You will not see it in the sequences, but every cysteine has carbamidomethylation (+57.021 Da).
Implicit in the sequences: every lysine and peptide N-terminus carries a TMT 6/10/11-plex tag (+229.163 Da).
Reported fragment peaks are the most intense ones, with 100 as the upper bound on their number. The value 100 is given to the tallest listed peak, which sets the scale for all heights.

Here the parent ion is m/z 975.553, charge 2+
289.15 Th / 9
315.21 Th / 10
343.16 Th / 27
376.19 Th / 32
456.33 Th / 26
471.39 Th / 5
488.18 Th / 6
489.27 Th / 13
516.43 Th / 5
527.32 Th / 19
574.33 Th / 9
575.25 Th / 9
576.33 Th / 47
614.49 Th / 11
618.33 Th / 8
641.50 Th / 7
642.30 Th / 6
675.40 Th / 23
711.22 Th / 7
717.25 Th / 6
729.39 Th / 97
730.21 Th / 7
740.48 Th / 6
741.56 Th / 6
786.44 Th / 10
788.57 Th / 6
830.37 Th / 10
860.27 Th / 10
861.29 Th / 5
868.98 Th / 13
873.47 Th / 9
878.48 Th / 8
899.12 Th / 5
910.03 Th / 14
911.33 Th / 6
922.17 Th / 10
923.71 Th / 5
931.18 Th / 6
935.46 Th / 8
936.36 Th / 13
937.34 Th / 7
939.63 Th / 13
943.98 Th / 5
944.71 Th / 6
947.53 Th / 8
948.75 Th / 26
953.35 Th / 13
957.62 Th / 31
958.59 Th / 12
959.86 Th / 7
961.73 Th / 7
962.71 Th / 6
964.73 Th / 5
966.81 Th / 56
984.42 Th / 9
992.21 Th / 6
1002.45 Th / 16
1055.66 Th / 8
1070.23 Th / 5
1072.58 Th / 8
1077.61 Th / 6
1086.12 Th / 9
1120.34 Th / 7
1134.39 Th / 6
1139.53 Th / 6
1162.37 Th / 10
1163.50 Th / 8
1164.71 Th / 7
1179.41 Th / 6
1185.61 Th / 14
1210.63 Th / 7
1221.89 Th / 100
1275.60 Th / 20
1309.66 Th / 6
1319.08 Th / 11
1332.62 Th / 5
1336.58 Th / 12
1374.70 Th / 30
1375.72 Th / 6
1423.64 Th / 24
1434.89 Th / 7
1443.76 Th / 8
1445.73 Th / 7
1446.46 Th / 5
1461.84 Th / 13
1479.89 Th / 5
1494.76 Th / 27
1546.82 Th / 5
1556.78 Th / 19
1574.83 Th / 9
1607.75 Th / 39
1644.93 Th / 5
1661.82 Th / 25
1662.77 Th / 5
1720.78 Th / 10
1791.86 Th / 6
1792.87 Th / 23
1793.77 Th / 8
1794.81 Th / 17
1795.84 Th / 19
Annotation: y1 +K (376.19), y2 +I (489.27), y3 +S (576.33), y4 +V (675.40), y5 +I (788.57), y7 +EC (1077.61), y10 +DGS (1336.58), y11 +S (1423.64), y12 +A (1494.76), y13 +I (1607.75), b1 +I (343.16), b2 +I (456.33), b3 +A (527.32), b4 +S (614.49), b5 +D (729.39), b6 +G (786.44), b7 +S (873.47), b8 +E (1002.45), b9 +C (1162.37), b10 +I (1275.60), b11 +V (1374.70), b12 +S (1461.84), b13 +I (1574.83), y2-H2O (471.39), b8-H2O (984.42), b12-H2O (1443.76), b13-H2O (1556.78), a1 (315.21), a13 (1546.82), parent-H2O++ (966.81), b5 isotope (730.21), b9 isotope (1163.50), b11 isotope (1375.72)
Rank 1: IIASDGSECIVSIK - 0.99
Elemental formula: C79[13C]8H150N18[15N]2O27S
Monoisotopic mass: 1949.0909 Da
Protein match: Exosome complex component RRP42 (RRP42, Q12277)
Location: 50-63
Measured neutral mass: 1949.091 Da

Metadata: Sample species: Saccharomyces cerevisiae. The sample: run type: fraction series; method: TMT 2-plex, multinotch SPS-MS3, Orbitrap Fusion; fraction: super-fraction 7. MS2 resolution: low (0.5 m/z tolerance).